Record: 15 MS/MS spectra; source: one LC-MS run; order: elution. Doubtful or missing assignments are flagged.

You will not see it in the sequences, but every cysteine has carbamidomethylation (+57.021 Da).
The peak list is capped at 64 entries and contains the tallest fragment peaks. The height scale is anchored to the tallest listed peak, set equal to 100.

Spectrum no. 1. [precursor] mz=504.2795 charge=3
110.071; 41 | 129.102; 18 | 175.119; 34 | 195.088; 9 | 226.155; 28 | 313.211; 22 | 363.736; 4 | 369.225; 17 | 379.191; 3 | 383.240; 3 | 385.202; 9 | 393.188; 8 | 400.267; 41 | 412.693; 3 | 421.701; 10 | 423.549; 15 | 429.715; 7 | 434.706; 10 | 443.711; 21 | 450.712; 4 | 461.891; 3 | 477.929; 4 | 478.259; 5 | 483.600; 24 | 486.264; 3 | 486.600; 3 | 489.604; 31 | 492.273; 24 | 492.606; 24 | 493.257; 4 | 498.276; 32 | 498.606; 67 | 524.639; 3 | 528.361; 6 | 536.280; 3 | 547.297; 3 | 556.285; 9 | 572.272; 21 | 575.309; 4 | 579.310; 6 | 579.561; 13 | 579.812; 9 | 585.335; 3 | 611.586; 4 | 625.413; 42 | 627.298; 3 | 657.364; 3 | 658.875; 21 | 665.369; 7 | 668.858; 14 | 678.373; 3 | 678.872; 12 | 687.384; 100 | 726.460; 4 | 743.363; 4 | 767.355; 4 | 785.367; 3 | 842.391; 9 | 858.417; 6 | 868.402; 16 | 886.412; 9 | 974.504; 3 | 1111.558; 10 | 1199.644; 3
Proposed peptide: HGFREGTTPKPKR
Confidence in the match: 99%
Close rivals: n/a
Explained peaks: imm. H at 110.071; y1 at 175.119; b2 at 195.088; internal PK at 226.155; y5++ at 313.211; y6++ at 363.736; y3-NH3 at 383.240; b7++ at 393.188; y3 at 400.267; b8-H2O++ at 434.706; b8++ at 443.711; precursor-H2O+++ at 498.276; precursor-NH3+++ at 498.606; y4 at 528.361; b10++ at 556.285; y10++ at 585.335; y5 at 625.413; b5 at 627.298; y11++ at 658.875; b12++ at 668.858; y12-H2O++ at 678.373; y12-NH3++ at 678.872; y12++ at 687.384; y6 at 726.460; b7-H2O at 767.355; b7 at 785.367; a8 at 858.417; b8-H2O at 868.402; b8 at 886.412; b10 at 1111.558

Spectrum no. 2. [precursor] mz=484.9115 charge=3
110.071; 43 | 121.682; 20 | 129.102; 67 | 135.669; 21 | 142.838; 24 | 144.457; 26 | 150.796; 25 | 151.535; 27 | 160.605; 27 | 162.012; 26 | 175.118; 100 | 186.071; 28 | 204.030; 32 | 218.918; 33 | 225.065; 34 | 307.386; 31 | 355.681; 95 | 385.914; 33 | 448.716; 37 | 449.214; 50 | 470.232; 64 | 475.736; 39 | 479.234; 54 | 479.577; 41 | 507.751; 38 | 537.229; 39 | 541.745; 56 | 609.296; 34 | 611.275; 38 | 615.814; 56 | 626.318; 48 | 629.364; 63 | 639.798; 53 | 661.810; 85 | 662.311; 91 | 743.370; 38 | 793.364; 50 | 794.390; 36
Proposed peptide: LTRGEADRDTYR
Confidence in the match: 90%
Close rivals: n/a
Explained peaks: y1 at 175.118; y5++ at 355.681; y7++ at 448.716; precursor-NH3+++ at 479.234; b9++ at 507.751; y4-NH3 at 537.229; y9++ at 541.745; y10-NH3++ at 611.275; b11++ at 639.798; y11-NH3++ at 661.810; y11-NH3++ iso1 at 662.311; b7 at 743.370

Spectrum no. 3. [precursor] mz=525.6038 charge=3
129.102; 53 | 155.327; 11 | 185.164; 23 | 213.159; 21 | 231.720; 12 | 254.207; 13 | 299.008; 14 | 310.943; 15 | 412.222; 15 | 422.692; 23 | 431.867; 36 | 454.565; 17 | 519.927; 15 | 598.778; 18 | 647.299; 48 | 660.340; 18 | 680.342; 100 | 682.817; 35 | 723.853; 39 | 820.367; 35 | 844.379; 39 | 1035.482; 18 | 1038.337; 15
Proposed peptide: KSPNLSKCGEELGR
Confidence in the match: 90%
Close rivals: n/a
Explained peaks: internal SPNL at 412.222; precursor-NH3+++ at 519.927; y6 at 660.340; y12++ at 680.342; y13++ at 723.853; y7 at 820.367; y9 at 1035.482

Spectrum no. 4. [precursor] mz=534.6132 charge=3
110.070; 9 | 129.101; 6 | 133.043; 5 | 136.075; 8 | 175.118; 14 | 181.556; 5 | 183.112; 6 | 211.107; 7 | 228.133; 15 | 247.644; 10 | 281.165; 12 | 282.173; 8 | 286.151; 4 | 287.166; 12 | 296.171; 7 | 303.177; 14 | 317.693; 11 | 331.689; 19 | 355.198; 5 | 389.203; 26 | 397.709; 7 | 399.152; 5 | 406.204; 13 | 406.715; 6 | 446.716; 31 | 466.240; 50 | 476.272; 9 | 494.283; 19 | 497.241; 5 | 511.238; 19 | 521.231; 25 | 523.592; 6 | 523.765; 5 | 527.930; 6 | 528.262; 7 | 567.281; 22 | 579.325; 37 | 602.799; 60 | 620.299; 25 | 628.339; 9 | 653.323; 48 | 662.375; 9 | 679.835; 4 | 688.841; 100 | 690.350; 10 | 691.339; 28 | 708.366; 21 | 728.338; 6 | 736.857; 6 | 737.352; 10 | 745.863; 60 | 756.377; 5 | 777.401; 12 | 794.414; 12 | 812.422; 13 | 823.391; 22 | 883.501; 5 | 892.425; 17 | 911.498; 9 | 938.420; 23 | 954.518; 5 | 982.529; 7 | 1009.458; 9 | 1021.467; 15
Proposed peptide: TLREAGPSVAVDSSGR
Confidence in the match: 90%
Close rivals: n/a
Explained peaks: y1 at 175.118; b8-H2O++ at 397.709; y4 at 406.204; b8++ at 406.715; y5 at 521.231; y6 at 620.299; b6 at 628.339; y7 at 691.339; b7-NH3 at 708.366; b8-H2O at 794.414; b8 at 812.422; a9 at 883.501; b9 at 911.498; b10 at 982.529

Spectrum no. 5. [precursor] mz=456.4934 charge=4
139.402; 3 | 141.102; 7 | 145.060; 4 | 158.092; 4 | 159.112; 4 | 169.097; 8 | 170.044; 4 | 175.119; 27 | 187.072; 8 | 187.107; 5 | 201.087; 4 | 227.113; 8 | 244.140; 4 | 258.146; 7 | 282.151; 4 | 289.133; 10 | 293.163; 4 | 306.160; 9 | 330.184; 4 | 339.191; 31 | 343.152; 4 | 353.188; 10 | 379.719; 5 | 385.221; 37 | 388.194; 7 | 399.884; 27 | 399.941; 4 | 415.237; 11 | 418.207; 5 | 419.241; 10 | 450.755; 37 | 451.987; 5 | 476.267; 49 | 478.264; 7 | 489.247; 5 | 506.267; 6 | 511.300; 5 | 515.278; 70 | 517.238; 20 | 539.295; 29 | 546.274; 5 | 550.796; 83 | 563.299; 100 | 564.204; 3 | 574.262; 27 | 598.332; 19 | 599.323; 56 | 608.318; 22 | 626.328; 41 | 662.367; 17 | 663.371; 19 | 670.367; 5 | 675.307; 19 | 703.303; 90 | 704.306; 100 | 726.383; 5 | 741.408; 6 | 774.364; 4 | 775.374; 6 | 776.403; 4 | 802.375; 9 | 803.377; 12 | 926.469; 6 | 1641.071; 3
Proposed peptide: RVEPGSPAEAAALRAGDR
Confidence in the match: 99%
Close rivals: n/a
Explained peaks: internal PA-CO at 141.102; internal GS at 145.060; y1-NH3 at 158.092; internal PA at 169.097; y1 at 175.119; internal AE at 201.087; b7-H2O++ at 353.188; y7++ at 379.719; b3 at 385.221; y12+++ at 399.884; y8++ at 415.237; y4 at 418.207; y9++ at 450.755; y10-H2O++ at 506.267; a5 at 511.300; y10++ at 515.278; b5 at 539.295; y11++ at 550.796; a6 at 598.332; y12++ at 599.323; b6-H2O at 608.318; b6 at 626.328; y6-NH3 at 670.367; y7-NH3 at 741.408; b8-H2O at 776.403
Probable co-eluting peptide: SRSGEGEVSGLMR/3 at m/z 455.56, with b2 at 244.140; y2 at 306.160; b4 at 388.194; y4 at 476.267; b5 at 517.238; y5 at 563.299; b6 at 574.262; y6 at 662.367; b7 at 703.303; b8 at 802.375

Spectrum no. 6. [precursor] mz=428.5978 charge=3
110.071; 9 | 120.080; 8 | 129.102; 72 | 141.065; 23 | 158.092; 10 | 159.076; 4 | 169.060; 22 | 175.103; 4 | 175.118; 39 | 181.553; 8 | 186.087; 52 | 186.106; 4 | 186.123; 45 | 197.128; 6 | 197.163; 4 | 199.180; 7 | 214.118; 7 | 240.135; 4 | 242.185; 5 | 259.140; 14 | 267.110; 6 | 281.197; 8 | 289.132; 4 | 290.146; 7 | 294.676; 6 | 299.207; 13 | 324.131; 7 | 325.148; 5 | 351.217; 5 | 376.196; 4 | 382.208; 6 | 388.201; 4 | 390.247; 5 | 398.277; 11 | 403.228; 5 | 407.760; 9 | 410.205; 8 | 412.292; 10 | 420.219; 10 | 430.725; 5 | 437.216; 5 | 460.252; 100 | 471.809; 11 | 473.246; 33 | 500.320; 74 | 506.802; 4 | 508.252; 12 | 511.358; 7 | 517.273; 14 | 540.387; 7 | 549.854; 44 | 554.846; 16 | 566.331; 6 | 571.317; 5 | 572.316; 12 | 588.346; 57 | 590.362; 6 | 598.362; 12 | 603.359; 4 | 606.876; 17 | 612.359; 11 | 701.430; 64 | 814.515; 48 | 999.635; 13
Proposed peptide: ANVGKLLKGIDR
Confidence in the match: 99%
Close rivals: n/a
Explained peaks: a2 at 158.092; b2-NH3 at 169.060; y1 at 175.118; b2 at 186.087; internal GK at 186.123; internal NV at 214.118; internal KL at 242.185; y2 at 290.146; y5++ at 294.676; internal GKL at 299.207; b4-NH3 at 325.148; y6++ at 351.217; internal VGKL at 398.277; y3 at 403.228; y7++ at 407.760; internal GKLL at 412.292; y4 at 460.252; y8++ at 471.809; y9++ at 500.320; y10++ at 549.854; b6-NH3 at 566.331; y5-NH3 at 571.317; y5 at 588.346; y11-NH3++ at 598.362; y11++ at 606.876; y6 at 701.430; y7 at 814.515; y9 at 999.635

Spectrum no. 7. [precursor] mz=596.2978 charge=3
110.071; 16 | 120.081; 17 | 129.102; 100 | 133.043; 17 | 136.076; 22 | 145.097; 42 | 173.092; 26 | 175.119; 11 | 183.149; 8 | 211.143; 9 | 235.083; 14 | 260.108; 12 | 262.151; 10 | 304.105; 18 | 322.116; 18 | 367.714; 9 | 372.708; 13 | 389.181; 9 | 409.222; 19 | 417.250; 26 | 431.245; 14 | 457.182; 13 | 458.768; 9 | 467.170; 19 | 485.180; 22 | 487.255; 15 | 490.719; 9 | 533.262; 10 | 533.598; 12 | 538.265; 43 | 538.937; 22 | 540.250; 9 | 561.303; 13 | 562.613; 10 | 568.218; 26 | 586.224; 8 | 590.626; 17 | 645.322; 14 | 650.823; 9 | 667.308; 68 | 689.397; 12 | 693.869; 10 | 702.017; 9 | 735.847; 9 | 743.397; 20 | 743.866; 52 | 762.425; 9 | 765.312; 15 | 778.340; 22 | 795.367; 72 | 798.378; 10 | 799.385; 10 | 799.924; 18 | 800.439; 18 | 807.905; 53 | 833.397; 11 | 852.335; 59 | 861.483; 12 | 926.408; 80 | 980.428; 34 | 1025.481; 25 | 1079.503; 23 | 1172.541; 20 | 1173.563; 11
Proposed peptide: TAKGEKFVMQEEFSR
Confidence in the match: 99%
Close rivals: n/a
Explained peaks: imm. F at 120.081; a2 at 145.097; b2 at 173.092; y1 at 175.119; internal MQ at 260.108; y2 at 262.151; b7-H2O++ at 372.708; y6-H2O++ at 389.181; y3 at 409.222; b8++ at 431.245; b5 at 487.255; y4 at 538.265; y13+++ at 538.937; precursor-NH3+++ at 590.626; y10++ at 650.823; y5 at 667.308; y12++ at 743.866; b7 at 762.425; y6-NH3 at 778.340; y6 at 795.367; b14-NH3++ at 798.378; y13-NH3++ at 799.385; y13++ at 807.905; b8 at 861.483; y7 at 926.408; y8 at 1025.481; y9 at 1172.541

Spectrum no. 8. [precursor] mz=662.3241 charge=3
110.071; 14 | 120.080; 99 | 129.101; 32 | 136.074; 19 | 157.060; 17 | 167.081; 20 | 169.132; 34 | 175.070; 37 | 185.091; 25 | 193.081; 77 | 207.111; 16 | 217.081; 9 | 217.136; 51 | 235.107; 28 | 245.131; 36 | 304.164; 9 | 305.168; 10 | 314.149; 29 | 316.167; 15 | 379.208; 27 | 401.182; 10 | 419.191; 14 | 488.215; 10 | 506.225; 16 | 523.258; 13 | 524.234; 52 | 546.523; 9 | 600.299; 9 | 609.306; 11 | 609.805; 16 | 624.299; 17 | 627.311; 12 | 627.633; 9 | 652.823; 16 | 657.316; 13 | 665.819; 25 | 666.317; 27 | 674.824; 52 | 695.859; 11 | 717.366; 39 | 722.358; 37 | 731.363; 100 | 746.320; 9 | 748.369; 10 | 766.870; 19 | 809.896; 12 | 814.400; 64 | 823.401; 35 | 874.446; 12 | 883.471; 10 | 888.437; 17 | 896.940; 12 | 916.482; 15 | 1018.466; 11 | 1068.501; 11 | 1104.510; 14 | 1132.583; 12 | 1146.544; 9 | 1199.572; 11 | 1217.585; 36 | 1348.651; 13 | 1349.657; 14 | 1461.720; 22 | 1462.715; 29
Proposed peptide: LMAKKQSESEDTLPSFSS
Confidence in the match: 99%
Close rivals: n/a
Explained peaks: imm. F at 120.080; internal PS-H2O at 167.081; y2-H2O at 175.070; internal PS at 185.091; y2 at 193.081; internal SF-CO at 207.111; internal SE at 217.081; a2 at 217.136; internal SF at 235.107; b2 at 245.131; b3 at 316.167; internal PSFS at 419.191; y5-H2O at 506.225; y5 at 524.234; b11++ at 624.299; b12-H2O++ at 665.819; b12-H2O++ iso1 at 666.317; b12++ at 674.824; b13-H2O++ at 722.358; b13++ at 731.363; b15-H2O++ at 814.400; b15++ at 823.401; b16++ at 896.940; b8 at 916.482; b13 at 1461.720; b13 iso1 at 1462.715

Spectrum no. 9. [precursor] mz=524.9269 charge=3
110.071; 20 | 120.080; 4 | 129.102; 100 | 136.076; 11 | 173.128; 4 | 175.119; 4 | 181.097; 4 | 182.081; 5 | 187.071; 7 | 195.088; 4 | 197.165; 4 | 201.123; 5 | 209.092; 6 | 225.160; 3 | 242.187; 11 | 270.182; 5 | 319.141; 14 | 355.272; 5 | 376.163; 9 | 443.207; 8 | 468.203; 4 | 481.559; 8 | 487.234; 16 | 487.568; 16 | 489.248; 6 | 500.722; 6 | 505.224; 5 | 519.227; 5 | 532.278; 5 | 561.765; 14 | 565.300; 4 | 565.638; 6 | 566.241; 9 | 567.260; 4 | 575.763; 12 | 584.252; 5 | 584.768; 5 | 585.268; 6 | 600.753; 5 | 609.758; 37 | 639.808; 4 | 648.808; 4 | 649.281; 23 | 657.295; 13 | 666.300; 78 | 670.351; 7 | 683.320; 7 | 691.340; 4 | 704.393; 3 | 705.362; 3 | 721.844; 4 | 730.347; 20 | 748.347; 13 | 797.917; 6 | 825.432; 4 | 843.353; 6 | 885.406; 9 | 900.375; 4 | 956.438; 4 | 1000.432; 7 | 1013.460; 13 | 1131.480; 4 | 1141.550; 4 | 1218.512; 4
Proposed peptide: IKLSMDHVCLGHY
Confidence in the match: 99%
Close rivals: n/a
Explained peaks: imm. H at 110.071; imm. Y at 136.076; internal LS-CO at 173.128; y1 at 182.081; internal GH at 195.088; internal LS at 201.123; b2-NH3 at 225.160; b2 at 242.187; y2 at 319.141; b3 at 355.272; y3 at 376.163; y7++ at 443.207; internal CLGH at 468.203; y12+++ at 487.234; y12+++ iso1 at 487.568; y4 at 489.248; y8++ at 500.722; y9++ at 566.241; y10-H2O++ at 600.753; y10++ at 609.758; y5 at 649.281; y11-H2O++ at 657.295; y11++ at 666.300; y12++ at 730.347; y6 at 748.347; b7 at 825.432; y7 at 885.406; y8 at 1000.432; y9 at 1131.480; y10 at 1218.512

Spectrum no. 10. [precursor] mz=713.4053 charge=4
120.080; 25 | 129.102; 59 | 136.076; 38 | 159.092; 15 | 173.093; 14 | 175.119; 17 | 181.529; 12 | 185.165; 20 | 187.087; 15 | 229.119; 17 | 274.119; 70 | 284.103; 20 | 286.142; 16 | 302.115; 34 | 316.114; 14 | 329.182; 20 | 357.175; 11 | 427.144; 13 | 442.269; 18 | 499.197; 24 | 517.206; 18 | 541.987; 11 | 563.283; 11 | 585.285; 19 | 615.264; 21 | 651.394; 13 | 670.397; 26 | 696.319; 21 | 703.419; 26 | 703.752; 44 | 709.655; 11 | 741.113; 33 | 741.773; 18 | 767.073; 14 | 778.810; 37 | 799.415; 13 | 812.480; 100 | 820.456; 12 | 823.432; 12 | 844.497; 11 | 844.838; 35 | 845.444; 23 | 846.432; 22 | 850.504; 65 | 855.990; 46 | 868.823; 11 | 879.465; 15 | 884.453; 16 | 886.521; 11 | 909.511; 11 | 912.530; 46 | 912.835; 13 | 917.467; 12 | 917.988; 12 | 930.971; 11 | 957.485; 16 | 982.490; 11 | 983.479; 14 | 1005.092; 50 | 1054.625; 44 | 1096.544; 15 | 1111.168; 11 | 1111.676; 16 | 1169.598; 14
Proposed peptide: DWNTLIVGKLSPWIRPDSKVEKIR
Confidence in the match: 90%
Close rivals: n/a
Explained peaks: imm. W at 159.092; y1 at 175.119; internal VE at 229.119; a2 at 274.119; b2-H2O at 284.103; b2 at 302.115; internal NTL at 329.182; internal NTLI at 442.269; b4-H2O at 499.197; b4 at 517.206; y13+++ at 541.987; y16+++ at 651.394; y17+++ at 670.397; y18+++ at 703.419; y18+++ iso1 at 703.752; y19+++ at 741.113; y20+++ at 778.810; y13++ at 812.480; y22+++ at 850.504; y14++ at 855.990; y15++ at 912.530; y17++ at 1005.092; y18++ at 1054.625; y19++ at 1111.168; y19++ iso1 at 1111.676

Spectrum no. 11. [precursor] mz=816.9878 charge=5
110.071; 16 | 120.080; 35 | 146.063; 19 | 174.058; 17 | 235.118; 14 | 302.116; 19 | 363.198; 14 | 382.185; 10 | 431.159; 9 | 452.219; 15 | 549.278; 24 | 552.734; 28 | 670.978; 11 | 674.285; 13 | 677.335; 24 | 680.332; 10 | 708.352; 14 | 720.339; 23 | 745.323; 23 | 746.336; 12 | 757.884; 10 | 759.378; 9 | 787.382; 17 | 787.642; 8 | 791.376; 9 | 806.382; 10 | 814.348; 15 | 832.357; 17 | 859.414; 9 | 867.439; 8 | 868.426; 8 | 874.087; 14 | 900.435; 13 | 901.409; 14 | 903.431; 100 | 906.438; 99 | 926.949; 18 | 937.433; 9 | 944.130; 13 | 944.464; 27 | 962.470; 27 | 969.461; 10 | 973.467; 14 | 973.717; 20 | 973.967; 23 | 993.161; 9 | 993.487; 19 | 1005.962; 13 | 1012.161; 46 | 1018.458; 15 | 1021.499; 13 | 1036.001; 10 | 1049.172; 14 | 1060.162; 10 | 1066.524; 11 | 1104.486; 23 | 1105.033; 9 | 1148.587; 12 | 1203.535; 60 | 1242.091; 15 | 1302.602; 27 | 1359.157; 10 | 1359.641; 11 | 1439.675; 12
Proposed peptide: [Acetyl]-MQEKDASSQGFLPHFQHFATQAIHVGQDPEQWTSR
Confidence in the match: 99%
Close rivals: n/a
Explained peaks: imm. H at 110.071; imm. F at 120.080; a1 at 146.063; b1 at 174.058; internal PH at 235.118; b2 at 302.116; y3 at 363.198; internal PHF at 382.185; b3 at 431.159; y7++ at 452.219; y4 at 549.278; b10++ at 552.734; b17+++ at 670.978; b5 at 674.285; y5 at 677.335; y12++ at 720.339; b6 at 745.323; y6 at 806.382; b7-H2O at 814.348; b7 at 832.357; y22+++ at 874.087; y7 at 903.431; y23+++ at 906.438; y16++ at 926.949; b16++ at 937.433; y24+++ at 944.130; y24+++ iso1 at 944.464; y17++ at 962.470; y25+++ at 993.161; y25+++ iso1 at 993.487; b17++ at 1005.962; y26+++ at 1012.161; y8 at 1018.458; y18++ at 1036.001; b28+++ at 1060.162; y10 at 1203.535; y21++ at 1242.091; y11 at 1302.602; y23++ at 1359.157; y12 at 1439.675

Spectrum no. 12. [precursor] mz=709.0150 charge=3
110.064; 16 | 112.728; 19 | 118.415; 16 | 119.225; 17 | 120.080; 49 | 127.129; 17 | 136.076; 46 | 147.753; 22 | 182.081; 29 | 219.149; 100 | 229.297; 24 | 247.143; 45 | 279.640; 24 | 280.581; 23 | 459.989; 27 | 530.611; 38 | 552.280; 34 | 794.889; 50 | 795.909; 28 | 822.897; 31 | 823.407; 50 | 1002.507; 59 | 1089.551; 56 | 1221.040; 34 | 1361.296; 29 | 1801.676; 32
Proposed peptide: FVYAGPAGSWSPFHADIFR
Confidence in the match: 60%
Close rivals: something else 40%
Explained peaks: imm. F at 120.080; imm. Y at 136.076; a2 at 219.149; b2 at 247.143; y15++ at 822.897; y8 at 1002.507; y9 at 1089.551

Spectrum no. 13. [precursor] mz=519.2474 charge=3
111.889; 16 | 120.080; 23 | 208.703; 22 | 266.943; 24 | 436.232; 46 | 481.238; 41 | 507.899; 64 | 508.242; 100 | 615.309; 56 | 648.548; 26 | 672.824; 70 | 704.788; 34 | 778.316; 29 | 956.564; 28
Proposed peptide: NPDDVFREFFGGR
Confidence in the match: 90%
Close rivals: n/a
Explained peaks: imm. F at 120.080; y4 at 436.232; y10++ at 615.309; y11++ at 672.824

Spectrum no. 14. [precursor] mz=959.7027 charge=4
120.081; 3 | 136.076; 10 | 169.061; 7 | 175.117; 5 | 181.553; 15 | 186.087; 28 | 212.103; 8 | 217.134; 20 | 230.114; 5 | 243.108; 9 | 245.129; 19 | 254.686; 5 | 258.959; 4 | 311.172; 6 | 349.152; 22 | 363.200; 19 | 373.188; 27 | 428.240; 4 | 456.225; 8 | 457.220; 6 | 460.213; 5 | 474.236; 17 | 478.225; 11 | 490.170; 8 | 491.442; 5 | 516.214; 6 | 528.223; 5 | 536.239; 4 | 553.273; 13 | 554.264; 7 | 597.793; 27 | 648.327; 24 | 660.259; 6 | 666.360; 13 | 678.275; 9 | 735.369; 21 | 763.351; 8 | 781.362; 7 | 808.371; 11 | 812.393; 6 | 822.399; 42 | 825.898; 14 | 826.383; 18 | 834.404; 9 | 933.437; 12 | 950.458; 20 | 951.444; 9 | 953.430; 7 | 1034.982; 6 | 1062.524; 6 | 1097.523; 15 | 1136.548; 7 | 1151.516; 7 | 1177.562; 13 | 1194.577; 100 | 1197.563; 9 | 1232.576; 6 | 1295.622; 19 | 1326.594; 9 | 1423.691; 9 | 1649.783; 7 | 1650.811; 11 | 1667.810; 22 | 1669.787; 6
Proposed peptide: GQYYGGSLPNVNQIGSGTM[Oxidation]DLPFQTPFQSSGLDTSR
Confidence in the match: 90%
Close rivals: n/a
Explained peaks: imm. F at 120.081; imm. Y at 136.076; b2-NH3 at 169.061; y1 at 175.117; b2 at 186.087; internal PN at 212.103; internal QT at 230.114; internal NQ at 243.108; y2-NH3 at 245.129; internal PNV at 311.172; b3 at 349.152; y3 at 363.200; internal PFQ at 373.188; internal NVNQ at 456.225; y4-H2O at 460.213; internal PFQT at 474.236; y4 at 478.225; internal PNVNQ at 553.273; y11++ at 597.793; y6 at 648.327; internal PNVNQI at 666.360; y7 at 735.369; b8-H2O at 808.371; y8 at 822.399; y15-NH3++ at 825.898; b8 at 826.383; y15++ at 834.404; y9-NH3 at 933.437; y9 at 950.458; y10 at 1097.523; b11 at 1136.548; y11-NH3 at 1177.562; y11 at 1194.577; b12-H2O at 1232.576; y12 at 1295.622; y13 at 1423.691; y15-H2O at 1649.783; y15 at 1667.810

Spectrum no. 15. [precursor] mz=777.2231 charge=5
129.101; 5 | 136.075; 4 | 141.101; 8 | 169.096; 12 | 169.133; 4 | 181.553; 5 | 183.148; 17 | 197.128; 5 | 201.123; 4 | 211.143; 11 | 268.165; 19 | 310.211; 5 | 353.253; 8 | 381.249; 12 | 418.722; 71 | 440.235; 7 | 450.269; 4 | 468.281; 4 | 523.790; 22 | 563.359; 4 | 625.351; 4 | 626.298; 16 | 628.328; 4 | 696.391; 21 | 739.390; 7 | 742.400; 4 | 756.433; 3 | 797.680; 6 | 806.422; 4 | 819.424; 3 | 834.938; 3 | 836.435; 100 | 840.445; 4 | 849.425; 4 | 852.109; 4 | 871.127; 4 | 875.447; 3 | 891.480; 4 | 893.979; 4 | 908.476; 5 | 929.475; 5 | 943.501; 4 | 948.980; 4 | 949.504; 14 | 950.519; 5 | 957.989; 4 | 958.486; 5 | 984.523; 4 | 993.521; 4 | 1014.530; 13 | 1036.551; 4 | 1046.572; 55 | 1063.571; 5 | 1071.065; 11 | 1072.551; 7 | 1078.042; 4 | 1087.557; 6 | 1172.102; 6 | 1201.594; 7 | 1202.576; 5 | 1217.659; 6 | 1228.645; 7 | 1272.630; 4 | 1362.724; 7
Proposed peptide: APVLSIDPPVHEVEQGIDAKWSLALGLPLPLGEHAGR
Confidence in the match: 99%
Close rivals: n/a
Explained peaks: a2 at 141.101; b2 at 169.096; internal PV-CO at 169.133; internal LP-CO at 183.148; internal PV at 197.128; internal LS at 201.123; internal LP at 211.143; b3 at 268.165; internal PVL at 310.211; a4 at 353.253; b4 at 381.249; y8++ at 418.722; y4 at 440.235; b5-H2O at 450.269; b5 at 468.281; y10++ at 523.790; b6-H2O at 563.359; internal PVLSID at 625.351; y6 at 626.298; b12++ at 628.328; b7 at 696.391; y7 at 739.390; b14++ at 742.400; b15++ at 806.422; b16++ at 834.938; y8 at 836.435; b17++ at 891.480; b26+++ at 908.476; b18++ at 948.980; y10 at 1046.572; b35+++ at 1217.659

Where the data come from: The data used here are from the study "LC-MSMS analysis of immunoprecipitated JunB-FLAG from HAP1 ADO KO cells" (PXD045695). Sample from Homo sapiens. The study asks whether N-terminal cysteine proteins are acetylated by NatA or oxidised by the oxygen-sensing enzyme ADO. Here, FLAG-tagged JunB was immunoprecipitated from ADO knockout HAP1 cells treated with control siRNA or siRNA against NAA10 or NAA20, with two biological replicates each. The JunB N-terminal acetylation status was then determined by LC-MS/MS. Recorded for this sample: strain: HAP1; material: cells; genotype: ADO knockout, transfected with JUNB-FLAG plasmid; health: chronic myelogenous leukemia derived cell line; treatment: non-targeting control siRNA; dose: 25 nM siRNA; medium: IMDM; extract: JUNB-FLAG immunoprecipitation (Flag-Trap), Arg-C digest. MS/MS on Orbitrap Eclipse, fragmentation by HCD.